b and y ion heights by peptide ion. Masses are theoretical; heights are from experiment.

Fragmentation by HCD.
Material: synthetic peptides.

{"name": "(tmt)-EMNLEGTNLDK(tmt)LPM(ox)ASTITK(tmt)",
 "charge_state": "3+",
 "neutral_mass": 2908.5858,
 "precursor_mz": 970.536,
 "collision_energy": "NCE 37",
 "productMz": [359.213, 376.276, 477.323, 490.253, 547.310, 590.407, 604.296, 691.455, 717.380, 778.487, 782.481, 839.994, 846.423, 849.524, 852.456, 896.536, 903.444, 908.998, 957.524, 1004.492, 1032.592, 1093.612, 1118.535, 1231.619],
 "intensity": [63, 73, 73, 30, 5, 28, 50, 27, 32, 33, 17, 3, 43, 28, 100, 3, 13, 70, 5, 8, 3, 23, 10, 5],
 "annotation": ["b1", "y1", "y2", "b2", "y8(2+)", "y3", "b3", "y4", "b4", "y5", "y10(2+)", "y11(2+)", "b5", "y6", "b11(2+)", "y12(2+)", "b6", "b12(2+)", "b13(2+)", "b7", "y15(2+)", "y8", "b8", "b9"]}

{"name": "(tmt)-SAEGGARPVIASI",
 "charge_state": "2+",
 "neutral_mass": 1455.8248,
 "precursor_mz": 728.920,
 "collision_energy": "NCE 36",
 "productMz": [132.102, 219.134, 290.171, 317.202, 388.239, 403.255, 429.735, 517.282, 527.796, 574.303, 584.338, 599.376, 619.856, 631.325, 663.372, 702.362, 755.477, 858.463, 940.557, 1054.584, 1069.600, 1140.637, 1238.705],
 "intensity": [12, 42, 11, 63, 40, 6, 100, 90, 43, 13, 56, 20, 96, 30, 99, 30, 6, 16, 62, 6, 22, 40, 6],
 "annotation": ["y1", "y2", "y3", "b1", "b2", "y4", "b7(2+)", "b3", "b9(2+)", "b4", "b10(2+)", "y6", "b11(2+)", "b5", "b12(2+)", "b6", "y7", "b7", "y10", "b9", "y11", "y12", "b11"]}

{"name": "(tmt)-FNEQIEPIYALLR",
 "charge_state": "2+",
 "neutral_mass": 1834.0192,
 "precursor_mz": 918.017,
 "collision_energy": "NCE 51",
 "productMz": [175.119, 288.203, 377.239, 401.287, 472.324, 491.282, 620.324, 635.388, 748.383, 845.524, 861.467, 990.509, 1087.562],
 "intensity": [100, 13, 66, 6, 9, 66, 83, 5, 99, 12, 20, 19, 2],
 "annotation": ["y1", "y2", "b1", "y3", "y4", "b2", "b3", "y5", "b4", "y7", "b5", "b6", "b7"]}

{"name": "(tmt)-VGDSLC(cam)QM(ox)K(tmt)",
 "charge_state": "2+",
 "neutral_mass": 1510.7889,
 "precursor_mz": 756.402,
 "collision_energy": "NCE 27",
 "productMz": [329.239, 376.276, 386.260, 501.287, 523.311, 588.319, 651.370, 701.403, 811.400, 861.434, 924.484, 1011.516, 1126.543, 1136.528, 1183.565],
 "intensity": [30, 18, 4, 100, 6, 6, 6, 12, 8, 4, 5, 45, 6, 5, 13],
 "annotation": ["b1", "y1", "b2", "b3", "y2", "b4", "y3", "b5", "y4", "b6", "y5", "y6", "y7", "b8", "y8"]}

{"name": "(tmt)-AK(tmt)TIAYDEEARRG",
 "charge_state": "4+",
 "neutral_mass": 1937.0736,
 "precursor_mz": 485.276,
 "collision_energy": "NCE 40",
 "productMz": [230.143, 232.140, 294.664, 301.207, 329.736, 359.186, 380.260, 436.802, 459.279, 472.321, 533.749, 546.632, 553.852, 588.321, 590.291, 611.366, 640.815, 675.887, 740.408],
 "intensity": [68, 14, 35, 6, 9, 100, 41, 58, 5, 69, 9, 5, 13, 7, 9, 79, 6, 14, 4],
 "annotation": ["y4(2+)", "y2", "y5(2+)", "b1", "b2(2+)", "y6(2+)", "b3(2+)", "b4(2+)", "y4", "b5(2+)", "y9(2+)", "y12(3+)", "b6(2+)", "y5", "y10(2+)", "b7(2+)", "y11(2+)", "b8(2+)", "b9(2+)"]}

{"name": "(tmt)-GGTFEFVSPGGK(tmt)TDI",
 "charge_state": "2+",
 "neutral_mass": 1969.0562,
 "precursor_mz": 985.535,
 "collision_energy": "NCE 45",
 "productMz": [287.192, 344.213, 445.261, 592.329, 705.434, 721.372, 762.456, 819.477, 868.440, 916.530, 967.509, 1003.562, 1054.541],
 "intensity": [19, 22, 49, 36, 4, 100, 5, 4, 36, 19, 10, 6, 4],
 "annotation": ["b1", "b2", "b3", "b4", "y4", "b5", "y5", "y6", "b6", "y7", "b7", "y8", "b8"]}

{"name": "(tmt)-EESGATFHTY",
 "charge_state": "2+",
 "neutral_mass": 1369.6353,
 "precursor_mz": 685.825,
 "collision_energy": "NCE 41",
 "productMz": [182.081, 283.129, 359.213, 420.188, 488.255, 575.287, 595.288, 632.309, 703.346, 804.394, 951.462],
 "intensity": [7, 5, 23, 4, 29, 19, 2, 62, 100, 100, 23],
 "annotation": ["y1", "y2", "b1", "y3", "b2", "b3", "b9(2+)", "b4", "b5", "b6", "b7"]}

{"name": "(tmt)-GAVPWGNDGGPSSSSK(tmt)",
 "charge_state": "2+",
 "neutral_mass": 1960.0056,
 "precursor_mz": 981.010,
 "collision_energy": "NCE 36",
 "productMz": [287.192, 358.229, 376.276, 457.297, 463.308, 550.340, 554.350, 637.372, 704.339, 724.404, 740.429, 752.865, 797.451, 802.399, 821.457, 878.478, 911.494, 935.500, 1026.521, 1050.526, 1083.542, 1140.564, 1164.569, 1221.591, 1407.670, 1504.723, 1603.791],
 "intensity": [7, 69, 13, 100, 9, 9, 3, 8, 1, 2, 7, 17, 2, 3, 18, 9, 4, 55, 20, 10, 1, 5, 4, 17, 7, 47, 4],
 "annotation": ["b1", "b2", "y1", "b3", "y2", "y3", "b4", "y4", "y12(2+)", "y5", "b5", "y13(2+)", "b6", "y14(2+)", "y6", "y7", "b7", "y8", "b8", "y9", "b9", "b10", "y10", "y11", "y12", "y13", "y14"]}

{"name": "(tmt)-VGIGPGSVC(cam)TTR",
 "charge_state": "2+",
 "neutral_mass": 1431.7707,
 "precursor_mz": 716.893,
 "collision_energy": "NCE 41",
 "productMz": [175.119, 276.167, 329.239, 377.214, 386.260, 499.344, 556.366, 710.440, 797.472, 877.420, 896.540, 934.441, 1047.525, 1104.547],
 "intensity": [75, 16, 61, 13, 100, 36, 51, 19, 41, 32, 17, 44, 17, 80],
 "annotation": ["y1", "y2", "b1", "y3", "b2", "b3", "b4", "b6", "b7", "y8", "b8", "y9", "y10", "y11"]}

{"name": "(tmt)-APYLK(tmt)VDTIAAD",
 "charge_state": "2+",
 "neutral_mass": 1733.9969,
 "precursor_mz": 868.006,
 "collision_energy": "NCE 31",
 "productMz": [205.082, 276.119, 301.207, 398.260, 561.323, 565.871, 623.384, 673.908, 674.407, 717.906, 730.450, 765.968, 801.487, 1031.665, 1061.604, 1174.688, 1245.761, 1434.804],
 "intensity": [1, 1, 61, 1, 3, 12, 100, 41, 21, 4, 58, 70, 47, 1, 3, 2, 1, 16],
 "annotation": ["y2", "y3", "b1", "b2", "b3", "b6(2+)", "b7(2+)", "b8(2+)", "b4", "y11(2+)", "b9(2+)", "b10(2+)", "b11(2+)", "b5", "y8", "y9", "b7", "y11"]}